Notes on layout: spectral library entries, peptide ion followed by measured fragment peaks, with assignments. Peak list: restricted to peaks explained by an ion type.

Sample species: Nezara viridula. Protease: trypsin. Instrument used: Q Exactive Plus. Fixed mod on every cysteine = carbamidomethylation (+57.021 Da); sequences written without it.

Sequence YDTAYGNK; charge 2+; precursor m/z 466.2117
84.081	1758 imm K-17
87.056	1029 imm N
129.103	3195 y1-18
130.087	340 y1-17
136.076	9999 imm Y
147.113	1063 y1
251.102	1947 a2
279.097	1518 b2
318.177	1415 y3
481.245	1715 y4
552.279	743 y5
653.328	1972 y6
750.338	354 y7-18
768.350	1280 y7
How sure: confident, 99%

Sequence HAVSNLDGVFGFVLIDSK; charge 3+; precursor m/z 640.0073
147.113	377 y1
205.096	1492 int FG
209.103	1396 b2
219.149	477 int VF-28
229.117	378 int LD
234.145	2883 y2
247.143	405 int VF
304.166	1517 int GVF
308.170	538 b3
311.668	351 b6(2+)
349.171	2424 y3
352.164	608 int FGF
369.180	517 b7(2+)
397.692	680 b8(2+)
417.248	1328 int GFVL
447.224	365 b9(2+)
462.253	2466 y4
491.237	735 b5-18
509.245	3620 b5
575.340	3381 y5
622.330	2069 b6
674.405	2900 y6
737.358	1489 b7
777.354	657 b8-17
794.378	9999 b8
821.475	2455 y7
865.452	523 a9
875.432	474 b9-18
876.431	1213 b9-17
878.496	5912 y8
893.448	5737 b9
1025.565	6367 y9
1097.528	529 b11
How sure: confident, 99%

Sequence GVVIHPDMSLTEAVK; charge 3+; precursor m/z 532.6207
110.072	2829 imm H
129.102	9999 a2
130.086	648 y1-17
143.118	295 int AV-28
147.113	1531 y1
157.097	1603 b2
171.113	253 int AV
185.165	544 int VI-28
201.087	284 int EA
213.159	376 int VI
223.156	308 int IH-28
235.119	378 int HP
246.182	355 y2
251.150	1397 int IH
256.165	369 b3
302.135	343 int TEA
317.218	316 y3
350.218	3245 int VIH
446.264	251 y4
545.779	285 y10(2+)
546.278	293 y10(2+) iso1
547.309	1009 y5
605.300	1039 y11-18(2+)
614.305	2057 y11(2+)
660.393	420 y6
720.381	1595 y13(2+)
747.426	393 y7
849.436	293 b8
878.461	436 y8
918.455	268 b9-18
993.489	364 y9
1090.543	4871 y10
How sure: confident, 99%

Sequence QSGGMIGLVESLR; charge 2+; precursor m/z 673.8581
101.071	947 a1
102.055	1603 imm E
104.053	2385 imm M
175.119	867 y1
188.103	723 a2
198.086	768 b2-18
199.071	566 b2-17
201.123	537 int SL
216.098	1001 b2
313.113	3059 b4-17
333.123	457 int SGGM
375.235	889 y3
443.171	430 b5-18
444.153	2585 b5-17
461.181	507 b5
504.277	1549 y4
556.250	418 b6-18
557.242	674 b6-17
603.345	1781 y5
614.257	717 b7-17
664.852	8793 precursor-18(2+)
716.430	897 y6
773.449	9999 y7
886.533	4152 y8
1017.568	641 y9
1131.616	2473 y11
1218.650	887 y12
How sure: confident, 99%

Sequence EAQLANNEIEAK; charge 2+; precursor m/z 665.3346
101.071	6686 imm Q
129.102	4955 y1-18
130.086	1364 y1-17
147.113	4254 y1
173.093	1107 a2
183.076	1500 b2-18
218.150	2748 y2
311.135	9999 b3-18
329.146	3854 b3
329.182	1450 y3-18
347.192	1009 y3
424.219	1226 b4-18
442.233	907 b4
460.284	950 y4
556.295	2666 y10-18(2+)
703.357	1416 y6
817.404	4451 y7
888.437	8858 y8
1001.526	3839 y9
How sure: confident, 99%